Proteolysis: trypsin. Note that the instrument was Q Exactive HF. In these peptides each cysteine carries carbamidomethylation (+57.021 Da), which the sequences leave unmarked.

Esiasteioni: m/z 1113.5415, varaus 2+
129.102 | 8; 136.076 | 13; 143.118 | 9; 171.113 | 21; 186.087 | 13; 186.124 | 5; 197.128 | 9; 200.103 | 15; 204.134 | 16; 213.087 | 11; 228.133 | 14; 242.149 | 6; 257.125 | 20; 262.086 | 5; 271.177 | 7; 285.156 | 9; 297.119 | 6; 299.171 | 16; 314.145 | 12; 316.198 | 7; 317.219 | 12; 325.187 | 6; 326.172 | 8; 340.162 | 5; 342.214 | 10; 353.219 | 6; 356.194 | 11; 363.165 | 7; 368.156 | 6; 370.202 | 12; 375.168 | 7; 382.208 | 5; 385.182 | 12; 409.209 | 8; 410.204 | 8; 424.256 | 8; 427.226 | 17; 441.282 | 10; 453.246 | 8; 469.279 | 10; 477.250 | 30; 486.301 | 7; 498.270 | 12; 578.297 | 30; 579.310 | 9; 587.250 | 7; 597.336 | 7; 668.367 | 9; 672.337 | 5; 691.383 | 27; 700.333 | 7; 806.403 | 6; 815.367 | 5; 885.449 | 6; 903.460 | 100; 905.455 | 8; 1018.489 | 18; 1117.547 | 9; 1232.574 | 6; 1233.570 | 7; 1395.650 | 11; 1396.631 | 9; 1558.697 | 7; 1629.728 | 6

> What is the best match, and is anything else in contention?
VALGGAQAYYDVDPDLTCLGK [almost certain, 99%]

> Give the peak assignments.
903.460 y8 | 578.297 y5 | 477.250 y4 | 691.383 y6 | 171.113 b2 | 257.125 GAQ internal | 1018.489 y9 | 204.134 y2 | 299.171 ALGG internal | 200.103 AQ internal | 228.133 LGG internal | 186.087 GGA internal | 136.076 imm. Y | 314.145 GGAQ internal | 317.219 y3 | 1395.650 y12 | 213.087 DP internal | 469.279 b6 | 441.282 a6 | 143.118 a2 | 668.367 b8 | 1117.547 y10 | 129.102 y1-H2O | 326.172 PDL internal | 700.333 PDLTCL internal | 587.250 PDLTC internal | 375.168 LTC internal | 1558.697 y13 | 597.336 b7 | 363.165 QAY internal | 1233.570 y11 13C | 1629.728 y14 | 806.403 y7 | 885.449 y8-H2O | 1232.574 y11 | 242.149 ALG internal | 186.124 y2-H2O | 262.086 TC internal | 815.367 y14 2+

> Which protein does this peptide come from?
Glutamate-1-semialdehyde 2,1-aminomutase (hemL, B4EUE1, Proteus mirabilis), residues 245 to 265.